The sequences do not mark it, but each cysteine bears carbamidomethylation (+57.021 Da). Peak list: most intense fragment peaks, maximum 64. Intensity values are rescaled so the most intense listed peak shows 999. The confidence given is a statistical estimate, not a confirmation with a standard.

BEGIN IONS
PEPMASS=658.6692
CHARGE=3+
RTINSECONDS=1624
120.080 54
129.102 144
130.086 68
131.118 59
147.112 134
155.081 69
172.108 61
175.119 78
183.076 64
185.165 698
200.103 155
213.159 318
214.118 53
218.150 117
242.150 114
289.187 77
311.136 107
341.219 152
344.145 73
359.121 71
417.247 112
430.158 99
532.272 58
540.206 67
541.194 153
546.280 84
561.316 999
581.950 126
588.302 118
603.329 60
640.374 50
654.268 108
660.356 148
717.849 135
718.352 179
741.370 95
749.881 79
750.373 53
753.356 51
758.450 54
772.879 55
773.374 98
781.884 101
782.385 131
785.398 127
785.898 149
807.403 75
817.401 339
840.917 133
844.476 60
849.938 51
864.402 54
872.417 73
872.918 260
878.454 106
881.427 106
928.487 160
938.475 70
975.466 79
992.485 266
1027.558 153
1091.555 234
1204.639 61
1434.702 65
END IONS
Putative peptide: VLQAQDDIVNAM[+15.9949]KDQAAK (near certain, 99%)
PTMs: oxidation on M12; Elemental formula: C82H140N24O30S; Error: -1.5 ppm; Cleavages seen: 14 of 17; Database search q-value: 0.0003
Labelled peaks: y1-H2O at 129.102, y1-NH3 at 130.086, y1 at 147.112, internal-QA-CO at 172.108, a2 at 185.165, internal-QA at 200.103, b2 at 213.159, internal-VN at 214.118, y2 at 218.150, internal-LQ at 242.150, y3 at 289.187, b3 at 341.219, internal-DDI at 344.145, internal-QDD at 359.121, y4 at 417.247, internal-AQDD at 430.158, y5 at 532.272, y10^2 at 546.280, y13^2 at 717.849, y13^2 isotope at 718.352, y14-CH4SO^2 at 749.881, y14-H2O^2 at 772.879, y14-NH3^2 at 773.374, y14^2 at 781.884, y14^2 isotope at 782.385, y15-CH4SO^2 at 785.398, y15-CH4SO^2 isotope at 785.898, y7 at 807.403, y15^2 at 817.401, y16-H2O^2 at 872.417, y16-NH3^2 at 872.918, y8 at 878.454, y16^2 at 881.427, y9-CH4SO at 928.487, y9-NH3 at 975.466, y9 at 992.485, y10-CH4SO at 1027.558, y10 at 1091.555, y11 at 1204.639, y13 at 1434.702

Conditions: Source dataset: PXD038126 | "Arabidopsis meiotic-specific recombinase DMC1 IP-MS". Sample origin: Arabidopsis thaliana. The study searched for regulators of the meiotic recombinase DMC1 stability in Arabidopsis by anti-FLAG immunoprecipitation-mass spectrometry of DMC1-FLAG transgenic plants, with empty-vector (FLAG) plants used to remove background interactors. Candidate interactors were analysed for GO enrichment and DMC1 ubiquitination sites were mapped. The sample: treatment: anti-FLAG immunoprecipitation. The digest was prepared with trypsin. Run on Orbitrap Fusion Lumos, fragmented with HCD.